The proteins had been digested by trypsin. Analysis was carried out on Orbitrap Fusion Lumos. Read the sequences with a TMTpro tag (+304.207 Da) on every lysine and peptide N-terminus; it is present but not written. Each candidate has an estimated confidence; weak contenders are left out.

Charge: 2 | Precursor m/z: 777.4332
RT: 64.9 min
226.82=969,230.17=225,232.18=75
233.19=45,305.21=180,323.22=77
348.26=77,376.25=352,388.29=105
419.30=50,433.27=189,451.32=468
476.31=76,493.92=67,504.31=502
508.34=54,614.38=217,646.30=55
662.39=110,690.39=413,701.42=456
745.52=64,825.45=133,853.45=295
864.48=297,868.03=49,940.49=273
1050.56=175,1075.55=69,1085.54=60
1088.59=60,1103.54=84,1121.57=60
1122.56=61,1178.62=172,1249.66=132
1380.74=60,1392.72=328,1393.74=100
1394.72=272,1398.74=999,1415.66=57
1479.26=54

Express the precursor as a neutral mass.
The m/z less the proton mass (1.00728), all multiplied by 2, is 1552.852 Da.

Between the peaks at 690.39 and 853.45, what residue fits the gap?
Taking the difference yields 163.06, in agreement with tyrosine (Y), residue mass 163.06.

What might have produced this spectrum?
AGAWYSYK (prob. 0.99)

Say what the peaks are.
305.21: cleaved tag
348.26: a1+
376.25: b1+
433.27: b2+
451.32: y1+
476.31: a3+
504.31: b3+
614.38: y2+
662.39: a4+
690.39: b4+
701.42: y3+
825.45: a5+
853.45: b5+
864.48: y4+
940.49: b6+
1050.56: y5+
1075.55: a7+
1085.54: b7-H2O+
1103.54: b7+
1178.62: y7+

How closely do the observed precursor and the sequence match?
m/z (calc) = 777.4340; error = -1.1 ppm.

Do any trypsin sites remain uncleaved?
The peptide contains none.

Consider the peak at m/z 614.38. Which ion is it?
m/z 614.38 is y2+: the last 2 residues (YK), charge 1+.